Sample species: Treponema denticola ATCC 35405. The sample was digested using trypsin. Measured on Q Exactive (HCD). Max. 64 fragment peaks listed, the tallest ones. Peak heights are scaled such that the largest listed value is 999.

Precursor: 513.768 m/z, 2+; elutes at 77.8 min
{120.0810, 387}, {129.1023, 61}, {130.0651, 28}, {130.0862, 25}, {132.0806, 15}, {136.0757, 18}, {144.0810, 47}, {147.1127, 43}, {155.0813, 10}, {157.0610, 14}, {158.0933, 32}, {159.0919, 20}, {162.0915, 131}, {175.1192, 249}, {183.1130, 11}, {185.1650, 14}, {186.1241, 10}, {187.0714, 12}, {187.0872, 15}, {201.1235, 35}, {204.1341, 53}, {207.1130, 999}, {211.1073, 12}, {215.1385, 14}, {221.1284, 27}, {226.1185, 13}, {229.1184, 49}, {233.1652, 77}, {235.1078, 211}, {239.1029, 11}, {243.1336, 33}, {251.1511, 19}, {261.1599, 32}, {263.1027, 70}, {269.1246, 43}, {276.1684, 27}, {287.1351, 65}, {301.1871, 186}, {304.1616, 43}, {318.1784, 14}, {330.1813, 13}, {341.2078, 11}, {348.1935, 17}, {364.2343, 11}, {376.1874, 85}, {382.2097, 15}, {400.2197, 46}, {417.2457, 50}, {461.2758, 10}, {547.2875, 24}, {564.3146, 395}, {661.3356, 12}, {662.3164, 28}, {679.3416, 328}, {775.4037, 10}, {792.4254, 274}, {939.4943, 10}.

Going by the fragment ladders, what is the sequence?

Precursor neutral mass is 1025.521 Da (m/z 513.768, charge state 2+).

Starting from water plus a proton (19.018), the y series reads from the C-terminus:
y1 175.1192: +156.1014 = R
y2 304.1616: +129.0424 = E
y3 417.2457: +113.0841 = L/I
y4 564.3146: +147.0689 = F
y5 679.3416: +115.0270 = D
y6 792.4254: +113.0838 = L/I
y7 939.4943: +147.0689 = F
Subtract the last y ion from the whole peptide (MH+): 87.03 = S

b ladder as read from the N-terminus, with a proton (1.007) as the base:
b2 235.1078: +234.1005 = a gap that fits A + Y, or F + S, or H + P (order open)
b3 348.1935: +113.0857 = L/I

Peptide match SFIDFLER; calc. mass 1025.518 Da. The ladders do not distinguish L from I.

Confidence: 0.99
Ion assignments: {"120.0810": "Imm-F", "158.0933": "y1-NH3", "175.1192": "y1", "201.1235": "ID-CO internal", "207.1130": "a2", "215.1385": "LE-CO internal", "229.1184": "ID internal", "233.1652": "FI-CO internal", "235.1078": "b2", "243.1336": "LE internal", "261.1599": "FI internal", "263.1027": "DF internal", "287.1351": "y2-NH3", "304.1616": "y2", "330.1813": "b3-H2O", "348.1935": "b3", "376.1874": "FID internal", "400.2197": "y3-NH3", "417.2457": "y3", "547.2875": "y4-NH3", "564.3146": "y4", "661.3356": "y5-H2O", "662.3164": "y5-NH3", "679.3416": "y5", "775.4037": "y6-NH3", "792.4254": "y6", "939.4943": "y7"}